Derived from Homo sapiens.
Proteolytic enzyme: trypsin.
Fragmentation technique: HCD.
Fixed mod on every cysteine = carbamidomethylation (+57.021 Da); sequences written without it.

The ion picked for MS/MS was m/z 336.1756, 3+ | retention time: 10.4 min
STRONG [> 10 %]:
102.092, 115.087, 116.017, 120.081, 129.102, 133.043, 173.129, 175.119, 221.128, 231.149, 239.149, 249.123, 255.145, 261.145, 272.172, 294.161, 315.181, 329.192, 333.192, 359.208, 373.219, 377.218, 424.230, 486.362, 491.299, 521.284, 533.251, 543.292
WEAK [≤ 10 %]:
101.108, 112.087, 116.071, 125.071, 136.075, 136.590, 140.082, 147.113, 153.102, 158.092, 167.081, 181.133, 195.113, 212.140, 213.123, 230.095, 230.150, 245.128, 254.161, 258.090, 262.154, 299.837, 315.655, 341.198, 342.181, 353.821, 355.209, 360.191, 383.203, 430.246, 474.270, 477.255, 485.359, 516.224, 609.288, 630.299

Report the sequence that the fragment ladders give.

Precursor record: m/z 336.1756 | charge 3+ | neutral mass 1005.505 Da.

y series, read from the C-terminus, starting from water plus a proton (19.018):
y1 175.119: +156.101 = R
y2 272.172: +97.053 = P
y3 373.219: +101.047 = T
y4 533.251: +160.032 = C(+57.02)
y5 630.299: +97.048 = P
The gap from the last y ion to the whole peptide (MH+) is 376.21, which corresponds to a gap, not read here

Series: b; read from: N-terminus; start: a proton (1.007):
b2 230.150: +229.143 = a gap consistent with K + T
b3 377.218: +147.068 = F
b4 474.270: +97.052 = P

Together the steps give [gap 229.143]FPCTPR, with each open stretch written as its mass.

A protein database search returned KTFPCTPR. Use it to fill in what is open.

229.143: KT, 229.143 by calculation
The peptide's calculated mass is 1005.507 Da.

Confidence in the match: 0.99
Assignments: 101.108 is a1 | 112.087 is imm. R-NH3 | 120.081 is imm. F | 133.043 is imm. C(cam) | 136.590 is y2 2+ | 158.092 is y1-NH3 | 175.119 is y1 | 212.140 is b2-H2O | 213.123 is b2-NH3 | 221.128 is int. TF-CO | 230.095 is int. PC-CO | 230.150 is b2 | 245.128 is int. FP | 249.123 is int. TF | 254.161 is y2-H2O | 255.145 is y2-NH3 | 258.090 is int. PC | 272.172 is y2 | 315.655 is y5 2+ | 355.209 is y3-H2O | 359.208 is b3-H2O | 360.191 is b3-NH3 | 373.219 is y3 | 377.218 is b3 | 474.270 is b4 | 516.224 is y4-NH3 | 533.251 is y4 | 630.299 is y5